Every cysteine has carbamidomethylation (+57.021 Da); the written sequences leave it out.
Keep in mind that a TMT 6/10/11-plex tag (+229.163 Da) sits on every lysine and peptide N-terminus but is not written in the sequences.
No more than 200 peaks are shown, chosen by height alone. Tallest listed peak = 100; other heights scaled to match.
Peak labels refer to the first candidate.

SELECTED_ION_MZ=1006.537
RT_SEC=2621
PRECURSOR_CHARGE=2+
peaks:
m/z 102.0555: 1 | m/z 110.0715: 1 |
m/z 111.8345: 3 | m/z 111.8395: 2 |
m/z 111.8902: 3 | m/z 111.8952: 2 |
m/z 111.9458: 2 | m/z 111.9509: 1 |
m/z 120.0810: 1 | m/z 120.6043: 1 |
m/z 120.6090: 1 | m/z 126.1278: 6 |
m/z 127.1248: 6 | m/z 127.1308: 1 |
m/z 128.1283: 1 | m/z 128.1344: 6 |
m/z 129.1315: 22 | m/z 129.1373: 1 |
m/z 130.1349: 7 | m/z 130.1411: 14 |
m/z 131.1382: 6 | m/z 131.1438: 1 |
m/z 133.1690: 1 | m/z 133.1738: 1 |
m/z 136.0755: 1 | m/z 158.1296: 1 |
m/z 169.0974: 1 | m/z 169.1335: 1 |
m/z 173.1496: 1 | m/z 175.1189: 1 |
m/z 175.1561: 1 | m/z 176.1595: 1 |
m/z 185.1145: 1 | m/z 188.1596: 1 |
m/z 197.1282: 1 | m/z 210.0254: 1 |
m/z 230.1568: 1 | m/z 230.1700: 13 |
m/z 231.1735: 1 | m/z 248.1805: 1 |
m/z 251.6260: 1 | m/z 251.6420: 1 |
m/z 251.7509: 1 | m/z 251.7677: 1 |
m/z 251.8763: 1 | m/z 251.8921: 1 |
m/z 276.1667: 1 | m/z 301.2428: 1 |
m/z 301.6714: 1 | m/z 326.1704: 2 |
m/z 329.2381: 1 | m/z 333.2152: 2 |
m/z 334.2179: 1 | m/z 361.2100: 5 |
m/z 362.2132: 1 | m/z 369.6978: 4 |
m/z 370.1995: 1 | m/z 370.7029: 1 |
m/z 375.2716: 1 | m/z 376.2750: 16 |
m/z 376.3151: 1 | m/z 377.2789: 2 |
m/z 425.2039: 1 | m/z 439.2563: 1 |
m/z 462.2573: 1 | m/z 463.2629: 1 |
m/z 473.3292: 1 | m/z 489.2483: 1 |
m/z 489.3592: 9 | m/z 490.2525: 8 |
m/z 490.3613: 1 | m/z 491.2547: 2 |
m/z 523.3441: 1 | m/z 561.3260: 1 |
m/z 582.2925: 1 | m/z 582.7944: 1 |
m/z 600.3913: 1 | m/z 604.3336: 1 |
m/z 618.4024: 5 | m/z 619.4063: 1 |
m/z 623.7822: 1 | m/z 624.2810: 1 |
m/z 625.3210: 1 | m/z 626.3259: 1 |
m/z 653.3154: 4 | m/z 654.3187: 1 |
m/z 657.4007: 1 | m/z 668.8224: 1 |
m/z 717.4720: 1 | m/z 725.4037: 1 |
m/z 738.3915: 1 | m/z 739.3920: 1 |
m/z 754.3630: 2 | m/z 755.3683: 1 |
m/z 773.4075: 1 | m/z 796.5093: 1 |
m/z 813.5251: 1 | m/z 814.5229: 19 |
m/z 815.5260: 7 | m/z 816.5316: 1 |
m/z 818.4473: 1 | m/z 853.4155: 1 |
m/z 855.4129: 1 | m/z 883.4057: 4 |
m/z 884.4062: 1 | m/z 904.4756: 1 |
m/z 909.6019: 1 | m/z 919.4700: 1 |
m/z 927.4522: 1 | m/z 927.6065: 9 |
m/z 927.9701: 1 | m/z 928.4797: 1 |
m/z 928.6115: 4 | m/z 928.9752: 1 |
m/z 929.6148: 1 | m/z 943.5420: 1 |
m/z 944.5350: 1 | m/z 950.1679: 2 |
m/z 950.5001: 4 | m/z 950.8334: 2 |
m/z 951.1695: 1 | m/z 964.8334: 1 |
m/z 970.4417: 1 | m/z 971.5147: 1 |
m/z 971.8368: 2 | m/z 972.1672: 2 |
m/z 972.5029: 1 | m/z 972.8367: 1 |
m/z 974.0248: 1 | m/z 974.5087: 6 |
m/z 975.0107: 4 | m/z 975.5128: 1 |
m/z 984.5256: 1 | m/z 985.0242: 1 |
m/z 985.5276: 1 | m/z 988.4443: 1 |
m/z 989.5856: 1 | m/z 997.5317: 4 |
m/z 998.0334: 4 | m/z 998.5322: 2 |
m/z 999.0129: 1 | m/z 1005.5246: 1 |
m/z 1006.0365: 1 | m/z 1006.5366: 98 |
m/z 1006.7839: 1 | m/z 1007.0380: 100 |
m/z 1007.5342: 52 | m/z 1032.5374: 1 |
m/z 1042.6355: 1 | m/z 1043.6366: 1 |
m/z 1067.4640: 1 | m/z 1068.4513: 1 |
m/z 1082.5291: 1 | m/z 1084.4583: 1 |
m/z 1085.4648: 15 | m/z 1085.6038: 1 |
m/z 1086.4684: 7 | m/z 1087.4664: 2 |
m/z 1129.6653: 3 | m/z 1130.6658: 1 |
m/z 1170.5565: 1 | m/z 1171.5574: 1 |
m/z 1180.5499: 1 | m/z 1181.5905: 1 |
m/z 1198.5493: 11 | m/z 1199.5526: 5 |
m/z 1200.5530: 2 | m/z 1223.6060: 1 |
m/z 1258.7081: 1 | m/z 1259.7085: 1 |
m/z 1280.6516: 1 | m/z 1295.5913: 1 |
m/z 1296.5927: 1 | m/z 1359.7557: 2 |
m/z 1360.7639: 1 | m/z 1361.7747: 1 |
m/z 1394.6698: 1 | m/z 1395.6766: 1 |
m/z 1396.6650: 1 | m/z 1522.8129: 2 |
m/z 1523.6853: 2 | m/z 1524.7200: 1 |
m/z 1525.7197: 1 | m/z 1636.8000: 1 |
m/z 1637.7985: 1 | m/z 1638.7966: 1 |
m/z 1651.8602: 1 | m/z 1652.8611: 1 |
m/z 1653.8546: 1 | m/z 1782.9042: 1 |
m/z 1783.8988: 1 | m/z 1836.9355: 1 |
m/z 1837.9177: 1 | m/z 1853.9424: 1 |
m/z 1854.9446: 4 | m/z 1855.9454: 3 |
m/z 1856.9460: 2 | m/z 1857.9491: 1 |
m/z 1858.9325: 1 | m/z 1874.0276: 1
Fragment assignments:
376.2750  y1
489.3592  y2
618.4024  y3
717.4720  y4
814.5229  y5
927.6065  y6
1042.6355  y7
1129.6653  y8
1258.7081  y9
1359.7557  y10
1522.8129  y11
1651.8602  y12
361.2100  b1
490.2525  b2
653.3154  b3
754.3630  b4
883.4057  b5
970.4417  b6
1085.4648  b7
1198.5493  b8
1295.5913  b9
1394.6698  b10
1636.8000  b12
600.3913  y3-H2O
796.5093  y5-H2O
909.6019  y6-H2O
1067.4640  b7-H2O
333.2152  a1
462.2573  a2
625.3210  a3
855.4129  a5
1170.5565  a8
997.5317  parent-H2O(2+)
1006.5366  parent(2+)
169.1335  int PV-CO
197.1282  int PV
326.1704  int DIP
439.2563  int IPVE
102.0555  imm E
136.0755  imm Y
230.1700  cleaved tag
126.1278  reporter
127.1248  reporter
127.1308  reporter
128.1283  reporter
128.1344  reporter
129.1315  reporter
129.1373  reporter
130.1349  reporter
130.1411  reporter
131.1382  reporter
131.1438  reporter
231.1735  cleaved tag M+1
334.2179  a1 M+1
362.2132  b1 M+1
377.2789  y1 M+1
463.2629  a2 M+1
490.3613  y2 M+1
491.2547  b2 M+1
619.4063  y3 M+1
626.3259  a3 M+1
654.3187  b3 M+1
755.3683  b4 M+1
815.5260  y5 M+1
816.5316  y5 M+2
884.4062  b5 M+1
928.6115  y6 M+1
929.6148  y6 M+2
998.0334  parent-H2O(2+) M+1
998.5322  parent-H2O(2+) M+2
1007.0380  parent(2+) M+1
1007.5342  parent(2+) M+2
1043.6366  y7 M+1
1086.4684  b7 M+1
1087.4664  b7 M+2
1130.6658  y8 M+1
1171.5574  a8 M+1
1199.5526  b8 M+1
1200.5530  b8 M+2
1259.7085  y9 M+1
1296.5927  b9 M+1
1360.7639  y10 M+1
1361.7747  y10 M+2
1395.6766  b10 M+1
1637.7985  b12 M+1
1638.7966  b12 M+2
1652.8611  y12 M+1
1653.8546  y12 M+2
Peptide call: MEYTESDIPVEIK - almost certain, 99%
Modifications: only the fixed ones
Formula: C84[13C]8H148N16[15N]2O29S
From protein: Uncharacterized protein (DQK91_11690, A0A6P1ZI58)
Organism: Oceanidesulfovibrio marinus

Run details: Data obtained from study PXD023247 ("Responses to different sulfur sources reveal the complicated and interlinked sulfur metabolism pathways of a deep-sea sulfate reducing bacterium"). The biological material was derived from Oceanidesulfovibrio marinus. Sample conditions: run type: fraction series; strain: CS1; material: cells. The proteins were cleaved with trypsin. Data were collected with HCD fragmentation on Q Exactive Plus.